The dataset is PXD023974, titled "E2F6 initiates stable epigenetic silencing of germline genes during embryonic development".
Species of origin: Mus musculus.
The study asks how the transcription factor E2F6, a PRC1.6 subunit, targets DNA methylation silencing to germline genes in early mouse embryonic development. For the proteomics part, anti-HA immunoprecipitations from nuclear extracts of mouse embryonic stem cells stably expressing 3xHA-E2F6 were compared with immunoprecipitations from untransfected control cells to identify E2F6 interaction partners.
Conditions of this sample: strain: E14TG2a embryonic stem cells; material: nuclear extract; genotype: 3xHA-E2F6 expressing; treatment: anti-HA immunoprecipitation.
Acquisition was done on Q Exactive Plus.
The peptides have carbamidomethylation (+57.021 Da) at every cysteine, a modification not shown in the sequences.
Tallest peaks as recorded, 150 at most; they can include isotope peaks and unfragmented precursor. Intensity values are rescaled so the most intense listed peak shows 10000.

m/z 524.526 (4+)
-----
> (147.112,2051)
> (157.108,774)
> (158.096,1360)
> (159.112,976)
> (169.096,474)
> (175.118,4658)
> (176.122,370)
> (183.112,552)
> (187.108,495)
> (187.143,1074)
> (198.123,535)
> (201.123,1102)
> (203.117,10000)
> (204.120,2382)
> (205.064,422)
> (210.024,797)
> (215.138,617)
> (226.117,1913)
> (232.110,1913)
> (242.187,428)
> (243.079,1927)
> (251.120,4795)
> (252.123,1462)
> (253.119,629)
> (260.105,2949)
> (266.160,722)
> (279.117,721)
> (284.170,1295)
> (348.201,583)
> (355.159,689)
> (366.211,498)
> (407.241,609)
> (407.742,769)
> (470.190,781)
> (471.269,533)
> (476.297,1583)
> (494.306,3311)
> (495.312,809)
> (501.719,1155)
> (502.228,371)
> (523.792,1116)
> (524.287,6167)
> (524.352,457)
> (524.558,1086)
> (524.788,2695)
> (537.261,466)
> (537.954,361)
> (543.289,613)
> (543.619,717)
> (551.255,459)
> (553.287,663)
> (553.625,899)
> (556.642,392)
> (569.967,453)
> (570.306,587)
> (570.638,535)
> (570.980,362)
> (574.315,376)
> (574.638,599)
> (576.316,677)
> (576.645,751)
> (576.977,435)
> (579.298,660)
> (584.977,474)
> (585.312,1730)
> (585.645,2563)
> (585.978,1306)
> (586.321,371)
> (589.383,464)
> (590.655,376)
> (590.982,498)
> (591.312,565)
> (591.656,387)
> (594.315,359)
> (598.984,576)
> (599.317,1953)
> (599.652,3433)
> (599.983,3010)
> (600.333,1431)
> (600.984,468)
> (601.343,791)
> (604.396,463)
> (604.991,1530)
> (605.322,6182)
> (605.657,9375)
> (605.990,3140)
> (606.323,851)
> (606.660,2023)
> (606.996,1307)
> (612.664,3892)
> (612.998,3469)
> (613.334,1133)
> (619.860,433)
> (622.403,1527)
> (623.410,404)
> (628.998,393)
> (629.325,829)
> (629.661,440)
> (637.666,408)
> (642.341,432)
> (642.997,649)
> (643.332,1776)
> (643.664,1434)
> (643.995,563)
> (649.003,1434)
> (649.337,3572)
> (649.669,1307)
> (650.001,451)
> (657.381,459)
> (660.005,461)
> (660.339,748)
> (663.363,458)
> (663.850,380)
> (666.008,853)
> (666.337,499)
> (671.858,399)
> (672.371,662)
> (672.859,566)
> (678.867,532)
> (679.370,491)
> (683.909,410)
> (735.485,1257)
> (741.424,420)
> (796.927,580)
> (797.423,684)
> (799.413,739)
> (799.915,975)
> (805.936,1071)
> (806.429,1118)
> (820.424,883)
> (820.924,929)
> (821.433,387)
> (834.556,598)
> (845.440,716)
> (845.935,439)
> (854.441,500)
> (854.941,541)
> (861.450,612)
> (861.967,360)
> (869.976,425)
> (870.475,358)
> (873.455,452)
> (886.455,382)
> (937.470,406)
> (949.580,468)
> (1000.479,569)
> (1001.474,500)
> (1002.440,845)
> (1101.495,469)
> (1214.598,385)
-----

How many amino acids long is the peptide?
Residues: 18.

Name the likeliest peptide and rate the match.
1) VCPQEDKTSTDVLKPLHK | 99%

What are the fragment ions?
147.112 = y1; 232.110 = a2; 260.105 = b2; 266.160 = y2-18; 284.170 = y2; 476.297 = y4-18; 494.306 = y4; 495.312 = y4 iso1; 612.664 = y16^3; 612.998 = y16^3 iso1; 613.334 = y16^3 iso2; 619.860 = y11^2; 622.403 = y5; 623.410 = y5 iso1; 666.008 = y17^3; 666.337 = y17^3 iso1; 683.909 = y12^2; 735.485 = y6; 741.424 = y13^2; 796.927 = y14-18^2; 797.423 = y14-17^2; 805.936 = y14^2; 806.429 = y14^2 iso1; 834.556 = y7; 861.450 = y15-17^2; 869.976 = y15^2; 870.475 = y15^2 iso1; 949.580 = y8

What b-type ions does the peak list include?
b2.

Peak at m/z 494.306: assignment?
Identity of m/z 494.306: y4 - the last 4 residues (PLHK), charge 1+.

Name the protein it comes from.
NEDD4-binding protein 2-like 2 (N4bp2l2, Q8JZS6), residues 66 to 83.